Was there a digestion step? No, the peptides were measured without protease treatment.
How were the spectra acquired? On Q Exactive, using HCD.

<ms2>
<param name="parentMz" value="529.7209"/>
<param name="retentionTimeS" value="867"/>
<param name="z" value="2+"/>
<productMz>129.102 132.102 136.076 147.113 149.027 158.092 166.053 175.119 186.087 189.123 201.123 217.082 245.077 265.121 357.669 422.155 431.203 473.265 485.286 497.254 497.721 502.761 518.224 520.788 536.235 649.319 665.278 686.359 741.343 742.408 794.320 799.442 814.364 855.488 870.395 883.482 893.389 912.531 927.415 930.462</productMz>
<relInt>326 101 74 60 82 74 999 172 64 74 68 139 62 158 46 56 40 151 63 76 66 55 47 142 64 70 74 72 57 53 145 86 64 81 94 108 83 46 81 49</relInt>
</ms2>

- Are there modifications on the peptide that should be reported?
  Yes, modified as follows: oxidation on M8.

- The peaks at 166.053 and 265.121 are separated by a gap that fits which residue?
  Observed 99.068, residue mass 99.068, matched to valine (V).

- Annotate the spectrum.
  y_1 +M(ox) 166.053
y_2 +V 265.121
y_6 814.364
b_2 +DE 245.077
b_4 +KY 536.235
b_5 +E 665.278
b_6 +E 794.320
b_7 +V 893.389
y_2-CH4SO 201.123
b_4-H2O 518.224
a_2 217.082
precursor-CH4SO^2 497.721
YEE internal 422.155
immonium Y 136.076

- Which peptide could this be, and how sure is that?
  DEKYEEVM(ox) (0.99)

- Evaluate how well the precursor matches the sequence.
  Calc. m/z 529.7210, error -0.1 ppm.

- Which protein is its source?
  Translocation protein SEC63 homolog (SEC63, Q9UGP8), residues 429 to 436.

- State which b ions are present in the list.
  b2, b4, b5, b6 and b7.